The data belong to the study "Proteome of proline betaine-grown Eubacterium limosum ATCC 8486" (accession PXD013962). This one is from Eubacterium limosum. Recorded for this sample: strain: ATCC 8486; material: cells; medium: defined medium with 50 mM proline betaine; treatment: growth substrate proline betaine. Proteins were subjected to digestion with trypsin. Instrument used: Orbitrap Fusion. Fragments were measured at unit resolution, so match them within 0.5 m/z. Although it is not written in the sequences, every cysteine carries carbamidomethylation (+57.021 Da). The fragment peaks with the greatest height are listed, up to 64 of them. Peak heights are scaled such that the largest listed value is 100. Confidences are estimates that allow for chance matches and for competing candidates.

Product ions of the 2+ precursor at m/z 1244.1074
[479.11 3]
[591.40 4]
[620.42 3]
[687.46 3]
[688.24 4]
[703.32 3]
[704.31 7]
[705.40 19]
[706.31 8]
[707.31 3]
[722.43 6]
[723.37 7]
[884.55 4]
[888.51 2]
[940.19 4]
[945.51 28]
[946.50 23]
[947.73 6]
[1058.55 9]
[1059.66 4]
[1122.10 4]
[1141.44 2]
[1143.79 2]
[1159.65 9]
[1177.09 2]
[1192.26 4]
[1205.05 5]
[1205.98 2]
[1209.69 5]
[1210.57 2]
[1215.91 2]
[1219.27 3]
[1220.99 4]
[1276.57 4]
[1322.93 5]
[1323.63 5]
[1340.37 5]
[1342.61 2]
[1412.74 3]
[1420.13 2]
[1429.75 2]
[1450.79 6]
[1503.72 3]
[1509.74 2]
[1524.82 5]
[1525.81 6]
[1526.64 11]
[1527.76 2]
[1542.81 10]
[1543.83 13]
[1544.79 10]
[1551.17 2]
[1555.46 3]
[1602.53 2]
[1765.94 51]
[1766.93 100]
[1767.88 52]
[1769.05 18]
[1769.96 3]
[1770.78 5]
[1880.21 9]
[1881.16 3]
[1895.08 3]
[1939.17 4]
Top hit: MNYSLIPSCVYTLPEVASVGMR
Posterior probability: 0.90
PTMs: only the fixed ones
Formula: C109H175N27O33S3
Calculated mass: 2486.2008 Da
Precursor error: -0.2 ppm
Explained intensity: 33%
Cleavages seen: 6 of 21
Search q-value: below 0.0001
Measured neutral mass: 2486.200 Da
Peak labels:
479.11: b4-NH3
591.40: b5-H2O
620.42: y6
704.31: b6-H2O
705.40: b6-NH3
706.31: b6-NH3 M+1
722.43: b6
888.51: b8-H2O
940.19: y17²⁺
945.51: y9
1058.55: y10
1059.66: y10 M+1
1159.65: y11
1412.74: b12-NH3
1429.75: b12
1524.82: b13-H2O
1525.81: b13-NH3
1542.81: b13
1765.94: y16